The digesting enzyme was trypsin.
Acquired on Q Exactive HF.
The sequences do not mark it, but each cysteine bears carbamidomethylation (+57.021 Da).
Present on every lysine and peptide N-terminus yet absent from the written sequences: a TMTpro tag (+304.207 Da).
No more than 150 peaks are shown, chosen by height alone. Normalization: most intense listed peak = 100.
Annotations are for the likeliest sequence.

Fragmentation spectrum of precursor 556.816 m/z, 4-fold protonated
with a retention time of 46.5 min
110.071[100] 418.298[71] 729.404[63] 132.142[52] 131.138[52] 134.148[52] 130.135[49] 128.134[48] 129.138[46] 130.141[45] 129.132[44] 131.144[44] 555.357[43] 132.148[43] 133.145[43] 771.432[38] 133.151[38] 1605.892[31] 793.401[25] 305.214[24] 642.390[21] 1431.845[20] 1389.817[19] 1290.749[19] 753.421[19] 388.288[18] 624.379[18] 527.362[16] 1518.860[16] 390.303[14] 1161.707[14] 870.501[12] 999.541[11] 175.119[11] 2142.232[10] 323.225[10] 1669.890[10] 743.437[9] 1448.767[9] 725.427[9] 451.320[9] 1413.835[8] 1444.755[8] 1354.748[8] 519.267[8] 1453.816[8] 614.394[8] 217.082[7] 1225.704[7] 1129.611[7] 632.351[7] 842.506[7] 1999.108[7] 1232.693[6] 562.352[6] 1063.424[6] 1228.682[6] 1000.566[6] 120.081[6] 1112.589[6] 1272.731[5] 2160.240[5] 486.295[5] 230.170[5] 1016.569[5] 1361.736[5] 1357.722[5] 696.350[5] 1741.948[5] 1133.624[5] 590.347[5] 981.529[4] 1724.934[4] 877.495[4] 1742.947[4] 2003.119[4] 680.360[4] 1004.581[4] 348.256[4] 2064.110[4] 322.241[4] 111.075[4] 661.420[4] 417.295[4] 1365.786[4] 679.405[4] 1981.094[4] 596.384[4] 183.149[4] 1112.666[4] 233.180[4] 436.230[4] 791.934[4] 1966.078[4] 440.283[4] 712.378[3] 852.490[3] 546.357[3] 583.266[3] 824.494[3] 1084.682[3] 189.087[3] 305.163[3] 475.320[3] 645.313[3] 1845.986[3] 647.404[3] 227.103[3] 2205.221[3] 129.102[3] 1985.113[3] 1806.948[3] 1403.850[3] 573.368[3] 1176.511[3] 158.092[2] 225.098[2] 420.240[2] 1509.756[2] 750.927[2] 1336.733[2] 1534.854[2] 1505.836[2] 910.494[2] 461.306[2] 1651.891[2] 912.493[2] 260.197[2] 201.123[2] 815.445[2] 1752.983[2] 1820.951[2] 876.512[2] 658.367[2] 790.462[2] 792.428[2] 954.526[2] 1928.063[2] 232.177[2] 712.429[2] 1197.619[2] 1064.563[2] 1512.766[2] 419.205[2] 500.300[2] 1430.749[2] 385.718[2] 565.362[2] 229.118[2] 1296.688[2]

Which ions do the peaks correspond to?
y(1) 175.119, y(3) 436.230, y(4) 583.266, y(5) 696.350, y(6) 793.401, y(7) 1225.704, y(8) 1354.748, y(9) 1453.816, y(10)^2 791.934, y(11) 1669.890, y(12) 1806.948, b(1) 418.298, b(3) 642.390, b(4) 771.432, b(5) 870.501, b(6) 999.541, b(7) 1431.845, y(1)-NH3 158.092, y(2)-NH3 305.163, y(3)-NH3 419.205, y(4)-CH4SO 519.267, y(5)-CH4SO 632.351, y(6)-CH4SO 729.404, y(7)-CH4SO 1161.707, y(8)-CH4SO 1290.749, y(8)-H2O 1336.733, y(9)-CH4SO 1389.817, y(10)-CH4SO 1518.860, y(11)-CH4SO 1605.892, y(11)-H2O 1651.891, y(12)-CH4SO 1742.947, b(3)-H2O 624.379, b(4)-H2O 753.421, b(5)-H2O 852.490, b(6)-H2O 981.529, b(7)-H2O 1413.835, b(12)-H2O^2 1016.569, a(1) 390.303, a(2) 527.362, a(3) 614.394, a(4) 743.437, a(5) 842.506, a(7) 1403.850, int(SE-CO) 189.087, int(EV-CO) 201.123, int(SE) 217.082, int(HS) 225.098, int(EV) 229.118, int(EK) 562.352, int(VEK) 661.420, int(EVEK) 790.462, imm H 110.071, imm F 120.081, tag ion 305.214, reporter 128.134, reporter 129.132, reporter 129.138, reporter 130.135, reporter 130.141, reporter 131.138, reporter 131.144, reporter 132.142, reporter 132.148, reporter 133.145, reporter 133.151, reporter 134.148, imm H iso1 111.075, y(10)^2 iso1 792.428

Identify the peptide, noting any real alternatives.
LHSEVEKPLM[+15.9949]NFR, 99%

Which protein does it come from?
Growth arrest-specific protein 7 (Gas7, O55148), residues 241 to 253.